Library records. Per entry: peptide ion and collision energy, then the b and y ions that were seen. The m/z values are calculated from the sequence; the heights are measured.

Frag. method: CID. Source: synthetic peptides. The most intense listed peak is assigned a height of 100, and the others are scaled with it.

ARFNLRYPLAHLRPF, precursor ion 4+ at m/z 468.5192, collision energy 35
166.0863:3.00 = y1; 245.1321:3.00 = b4(2+); 253.4855:2.00 = b6(3+); 263.1390:3.00 = y2; 307.8400:1.00 = b7(3+); 335.1952:34.01 = y5(2+); 340.1909:1.00 = b8(3+); 370.7137:5.00 = y6(2+); 371.8783:1.00 = y9(3+); 379.7246:7.00 = b6(2+)
401.5646:1.00 = b10(3+); 419.2401:9.00 = y3; 423.9120:2.00 = y10(3+); 427.2558:5.00 = y7(2+); 447.2509:16.00 = b11(3+); 461.2563:9.00 = b7(2+); 475.7822:2.00 = y8(2+); 509.7827:1.00 = b8(2+); 532.3242:41.99 = y4; 536.9793:6.00 = b13(3+)
548.6438:5.00 = y13(3+); 557.3138:5.00 = y9(2+); 566.3247:16.00 = b9(2+); 569.3302:1.00 = b14(3+); 602.3409:100.00 = b5; 669.3831:9.00 = y5; 670.3727:12.00 = b11(2+); 740.4202:3.00 = y6

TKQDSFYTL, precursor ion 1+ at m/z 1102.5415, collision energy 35
358.2085:4.00 = b3; 473.2354:13.00 = b4; 543.2813:3.00 = y4; 560.2675:8.00 = b5; 707.3359:47.00 = b6; 745.3403:2.00 = y6; 870.3992:100.00 = b7; 873.3989:12.00 = y7; 971.4469:83.01 = b8; 1001.4938:3.00 = y8

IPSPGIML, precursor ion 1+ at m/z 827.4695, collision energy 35
263.1424:2.00 = y2; 433.2479:1.00 = y4; 452.2504:13.00 = b5; 530.3007:100.00 = y5; 565.3344:35.01 = b6; 617.3327:20.00 = y6; 696.3749:45.00 = b7; 714.3855:27.00 = y7

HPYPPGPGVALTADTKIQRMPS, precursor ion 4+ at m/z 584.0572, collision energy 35
203.1026:1.00 = y2; 235.1190:5.00 = b2; 325.1583:2.00 = b6(2+); 366.1971:2.00 = y6(2+); 373.6847:2.00 = b7(2+); 398.1823:3.00 = b3; 402.1954:11.00 = b8(2+); 416.5519:2.00 = y11(3+); 430.2446:3.00 = y7(2+); 451.7296:58.01 = b9(2+)
454.2466:8.00 = y12(3+); 477.9257:6.00 = y13(3+); 480.7684:17.00 = y8(2+); 487.2481:100.00 = b10(2+); 490.2442:2.00 = y4; 495.2350:11.00 = b4; 510.9485:3.00 = y14(3+); 529.9556:4.00 = y15(3+); 534.9473:6.00 = b16(3+); 538.2819:18.01 = y9(2+)
543.7902:70.02 = b11(2+); 562.3065:33.01 = y16(3+); 572.6420:3.00 = b17(3+); 573.8004:36.01 = y10(2+); 594.3140:23.00 = b12(2+); 613.6646:2.00 = y18(3+); 615.3282:5.00 = b18(3+); 618.3028:5.00 = y5; 624.3243:89.99 = y11(2+); 629.8326:5.00 = b13(2+)
646.0156:5.00 = y19(3+); 649.3093:18.01 = b6; 667.3619:3.00 = b19(3+); 680.8663:60.01 = y12(2+); 687.3461:4.00 = b14(2+); 700.3700:9.00 = y20(3+); 711.0421:14.00 = b20(3+); 716.3848:48.00 = y13(2+); 731.3868:4.00 = y6; 732.7209:2.00 = y21(3+)
737.8699:5.00 = b15(2+); 746.3621:2.00 = b7; 765.9191:11.00 = y14(2+); 794.4298:12.00 = y15(2+); 801.9174:9.00 = b16(2+); 803.3835:21.00 = b8; 842.9562:3.00 = y16(2+); 858.4594:2.00 = b17(2+); 871.4669:3.00 = y17(2+); 902.4519:7.00 = b9
973.4890:8.00 = b10

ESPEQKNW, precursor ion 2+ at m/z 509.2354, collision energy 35
205.0972:7.00 = y1; 217.0819:2.00 = b2; 319.1401:3.00 = y2; 401.1981:100.00 = y6(2+); 407.1905:2.00 = b7(2+); 443.1772:2.00 = b4; 444.7141:2.00 = y7(2+); 447.2350:14.00 = y3; 575.2936:10.00 = y4; 704.3362:2.00 = y5
801.3890:9.00 = y6; 813.3737:3.00 = b7

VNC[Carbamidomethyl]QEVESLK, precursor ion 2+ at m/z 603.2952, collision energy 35
214.1186:21.00 = b2; 260.1969:5.00 = y2; 288.1736:1.00 = y5(2+); 347.2289:37.01 = y3; 374.1493:18.99 = b3; 416.7242:2.00 = y7(2+); 476.2715:56.98 = y4; 496.7395:100.00 = y8(2+); 502.2079:13.00 = b4; 553.7610:96.00 = y9(2+)
575.3399:70.02 = y5; 631.2504:13.00 = b5; 704.3825:38.99 = y6; 730.3188:15.00 = b6; 832.4411:50.98 = y7; 859.3615:16.00 = b7; 946.3935:3.00 = b8; 992.4717:97.02 = y8; 1059.4775:14.00 = b9; 1106.5146:7.00 = y9

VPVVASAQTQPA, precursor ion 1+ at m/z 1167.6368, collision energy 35
615.3097:2.00 = y6; 624.3715:2.00 = b7; 752.4301:8.00 = b8; 853.4778:5.00 = b9; 981.5364:100.00 = b10; 1078.5891:2.00 = b11

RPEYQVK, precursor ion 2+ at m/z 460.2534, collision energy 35
147.1128:22.00 = y1; 246.1812:18.01 = y2; 254.1611:18.01 = b2; 337.6665:15.00 = b5(2+); 374.2398:3.00 = y3; 382.2029:6.00 = y6(2+); 383.2037:29.00 = b3; 387.2007:6.00 = b6(2+); 537.3031:28.00 = y4; 546.2671:18.99 = b4
666.3457:8.00 = y5; 674.3256:75.00 = b5; 763.3985:20.00 = y6; 773.3940:100.00 = b6